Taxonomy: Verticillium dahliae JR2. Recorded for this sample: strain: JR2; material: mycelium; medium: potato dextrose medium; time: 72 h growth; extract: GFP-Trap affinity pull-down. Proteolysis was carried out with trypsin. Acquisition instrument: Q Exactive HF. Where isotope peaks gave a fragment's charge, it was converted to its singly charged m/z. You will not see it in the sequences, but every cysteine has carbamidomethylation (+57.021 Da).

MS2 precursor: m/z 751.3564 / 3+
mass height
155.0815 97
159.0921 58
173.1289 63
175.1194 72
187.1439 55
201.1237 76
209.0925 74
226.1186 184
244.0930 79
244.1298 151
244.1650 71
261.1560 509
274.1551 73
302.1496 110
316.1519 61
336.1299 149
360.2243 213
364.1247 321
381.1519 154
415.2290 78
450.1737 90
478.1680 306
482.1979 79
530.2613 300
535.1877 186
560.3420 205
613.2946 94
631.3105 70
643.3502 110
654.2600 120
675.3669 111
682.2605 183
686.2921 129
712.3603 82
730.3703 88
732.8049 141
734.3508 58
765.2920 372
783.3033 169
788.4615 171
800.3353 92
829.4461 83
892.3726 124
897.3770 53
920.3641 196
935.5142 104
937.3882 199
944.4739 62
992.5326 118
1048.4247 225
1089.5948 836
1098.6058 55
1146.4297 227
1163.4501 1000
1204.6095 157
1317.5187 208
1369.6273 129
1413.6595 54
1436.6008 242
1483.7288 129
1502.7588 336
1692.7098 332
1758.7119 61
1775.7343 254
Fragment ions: [(261.1560, "y2+ +NK"), (360.2243, "y3+ +V"), (560.3420, "y5+ +TV"), (675.3669, "y6+ +D"), (788.4615, "y7+ +L"), (935.5142, "y8+ +F"), (992.5326, "y9+ +G"), (1089.5948, "y10+ +P"), (1204.6095, "y11+ +D"), (364.1247, "b3+ +[-17.0265]-QDH"), (478.1680, "b4+ +N"), (535.1877, "b5+ +G"), (682.2605, "b6+ +F"), (783.3033, "b7+ +T"), (920.3641, "b8+ +H"), (1048.4247, "b9+ +Q"), (1163.4501, "b10+ +D"), (1317.5187, "b12+ +PG"), (732.8049, "b13++ +F"), (1692.7098, "b15+ +LD"), (897.3770, "b16++ +T"), (244.1298, "y2-NH3+"), (765.2920, "b7-H2O+"), (1146.4297, "b10-NH3+"), (1775.7343, "b16-H2O+"), (336.1299, "a3+"), (450.1737, "a4+"), (654.2600, "a6+"), (892.3726, "a8+"), (155.0815, "internal PG"), (173.1289, "internal TV-CO"), (201.1237, "internal TV"), (244.0930, "internal QD"), (302.1496, "internal PGF"), (316.1519, "internal DTV"), (381.1519, "internal HQD"), (482.1979, "internal THQD"), (530.2613, "internal PGFLD"), (631.3105, "internal PGFLDT")]
Leading candidate: [-17.0265]-QDHNGFTHQDPGFLDTVVNK
How sure: 90%
Other contenders: none
Modified residues: cyclisation to pyroglutamate on the N-terminus
Elemental formula: C99H142N28O33
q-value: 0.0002
Protein match: Phosphoketolase (BJF96_g5862, A0A2J8DGH6)
Measured neutral mass: 2251.047 Da
Order taken from the database: Q1-H3, N19-K20